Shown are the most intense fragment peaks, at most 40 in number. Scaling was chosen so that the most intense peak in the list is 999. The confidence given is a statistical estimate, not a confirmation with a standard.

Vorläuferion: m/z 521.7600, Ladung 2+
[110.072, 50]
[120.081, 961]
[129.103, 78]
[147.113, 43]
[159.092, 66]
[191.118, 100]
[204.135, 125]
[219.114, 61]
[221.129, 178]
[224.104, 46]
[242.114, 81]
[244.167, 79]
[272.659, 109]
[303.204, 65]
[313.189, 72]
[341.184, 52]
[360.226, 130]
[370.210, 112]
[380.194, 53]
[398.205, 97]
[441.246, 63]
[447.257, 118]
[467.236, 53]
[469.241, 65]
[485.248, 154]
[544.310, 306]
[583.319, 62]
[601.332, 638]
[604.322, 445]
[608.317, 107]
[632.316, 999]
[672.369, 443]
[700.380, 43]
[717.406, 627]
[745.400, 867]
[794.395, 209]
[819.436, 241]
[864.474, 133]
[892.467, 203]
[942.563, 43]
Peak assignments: y5 (608.317) | y6 (794.395) | a2 (221.129) | imm. F (120.081) | imm. W (159.092)
Match: TFWTQFGR (prob. 90%)
Modified residues: none
Monoisotopic mass: 1041.5032 Da
Error: +2.1 ppm
Backbone bonds with an ion: 2 of 7
Order not shown by the fragments: T1-F2, T4-R8
Apparently also in the isolation window: RPSGSFIFAGPSGVGK (3+), giving y1 (147.113) | y2 (204.135) | y3 (303.204) | y4 (360.226) | y5 (447.257) | b5 (485.248) | y6 (544.310) | y7 (601.332) | b6 (632.316) | y8 (672.369) | b7 (745.400) | y9 (819.436) | b8 (892.467)

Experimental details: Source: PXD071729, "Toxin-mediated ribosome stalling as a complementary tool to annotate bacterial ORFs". Species sampled: Mycobacterium tuberculosis H37Rv. Protein cleavage by trypsin. MS instrument: Orbitrap Eclipse.